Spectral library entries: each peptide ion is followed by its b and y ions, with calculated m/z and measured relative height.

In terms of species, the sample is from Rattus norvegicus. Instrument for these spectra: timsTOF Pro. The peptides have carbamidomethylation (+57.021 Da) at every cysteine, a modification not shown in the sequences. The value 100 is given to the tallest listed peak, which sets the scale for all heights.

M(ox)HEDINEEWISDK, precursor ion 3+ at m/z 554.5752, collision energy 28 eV
285.102 68 b2
324.671 100 y5^2+
349.172 41 y3
378.653 90 b6^2+
462.256 94 y4
529.171 67 b4
642.255 37 b5
648.335 63 y5
756.298 72 b6
777.378 53 y6
885.341 41 b7
906.420 36 y7
1014.383 33 b8
1200.463 48 b9

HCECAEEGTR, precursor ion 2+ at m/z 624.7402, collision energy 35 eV
298.097 41 b2
333.188 37 y3
587.170 34 b4
591.273 31 y5
658.207 24 b5
662.310 16 y6
822.341 27 y7
916.292 100 b7
951.384 41 y8
1074.362 39 b9
1111.414 41 y9

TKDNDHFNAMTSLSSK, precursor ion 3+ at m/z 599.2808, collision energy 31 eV
429.691 61 b7^2+
587.751 71 b10^2+
622.341 30 y6
638.275 65 b11^2+
711.306 39 b6
726.333 72 y13^2+
753.381 45 y7
783.846 100 y14^2+
824.418 30 y8
858.374 46 b7
938.461 52 y9

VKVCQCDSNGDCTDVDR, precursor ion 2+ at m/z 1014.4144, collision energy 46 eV
290.146 64 y2
327.239 86 b3
389.214 91 y3
504.241 59 y4
765.320 100 y6
890.386 59 b7
937.368 10 y8
1051.411 48 y9
1091.461 77 b9

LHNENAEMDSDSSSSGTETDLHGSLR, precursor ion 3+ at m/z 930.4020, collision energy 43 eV
251.150 76 b2
365.193 10 b3
375.235 77 y3
527.717 100 b9^2+
564.786 81 y10^2+
593.297 98 y11^2+
608.279 50 b5
636.813 83 y12^2+
679.316 16 b6
682.399 8 y6
715.778 36 b13^2+
767.361 44 y15^2+
808.358 9 b7
868.390 81 y17^2+
898.474 70 y8
991.424 16 y19^2+
1027.517 52 y9
1128.564 36 y10
1141.458 43 b10
1185.586 37 y11
1270.028 50 y24^2+
1272.618 31 y12
1359.650 16 y13

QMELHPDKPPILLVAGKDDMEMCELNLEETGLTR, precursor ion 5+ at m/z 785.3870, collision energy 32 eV
446.272 67 y4
459.748 37 y8^2+
547.320 78 y5
676.362 49 y6
783.369 100 y13^2+
805.405 53 y7
841.969 65 b15^2+
918.489 52 y8
1032.532 39 y9
1145.616 65 y10
1179.595 73 b21^2+

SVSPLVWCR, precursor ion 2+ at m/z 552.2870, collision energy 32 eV
335.150 26 y2
521.229 65 y3
620.297 37 y4
733.381 42 y5
830.434 100 y6
917.466 23 y7

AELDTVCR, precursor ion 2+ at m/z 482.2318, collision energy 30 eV
335.150 10 y2
429.198 10 b4
434.218 17 y3
530.246 9 b5
535.266 61 y4
650.293 81 y5
763.377 100 y6
892.419 3 y7

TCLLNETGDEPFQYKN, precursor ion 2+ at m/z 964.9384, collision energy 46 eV
261.156 20 y2
262.086 23 b2
375.170 100 b3
424.219 17 y3
488.254 19 b4
552.278 17 y4
602.297 50 b5
699.346 37 y5
731.339 35 b6
796.399 38 y6
832.387 38 b7
889.408 28 b8
925.441 24 y7
1004.435 19 b9
1040.468 18 y8
1097.490 25 y9
1133.478 20 b10
1198.537 23 y10
1327.580 27 y11
1377.599 17 b12
1441.623 18 y12
1505.658 5 b13
1554.707 16 y13
1667.791 3 y14

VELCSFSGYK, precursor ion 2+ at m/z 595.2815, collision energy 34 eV
229.118 64 b2
342.202 60 b3
367.198 32 y3
454.230 39 y4
601.298 16 y5
688.330 75 y6
848.361 100 y7
961.445 69 y8
1090.487 27 y9

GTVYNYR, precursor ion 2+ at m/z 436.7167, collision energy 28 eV
258.145 40 b3
338.182 40 y2
421.208 55 b4
452.225 100 y3
615.289 100 y4
714.357 66 y5
815.405 21 y6

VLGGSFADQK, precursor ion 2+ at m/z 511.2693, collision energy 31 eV
275.171 15 y2
327.203 8 b4
390.198 14 y3
461.235 12 y4
608.304 26 y5
695.336 17 y6
747.367 17 b8
752.357 28 y7
809.379 100 y8
875.426 9 b9
922.463 29 y9

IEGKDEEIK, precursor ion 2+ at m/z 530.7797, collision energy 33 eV
518.282 42 y4
633.309 8 y5
672.320 50 b6
761.404 30 y6
801.362 46 b7
818.425 100 y7
914.447 42 b8
947.468 18 y8

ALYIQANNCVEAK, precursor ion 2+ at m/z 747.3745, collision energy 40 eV
348.192 100 b3
720.334 51 y6
834.377 55 y7
905.415 80 y8
1033.473 57 y9
1146.557 40 y10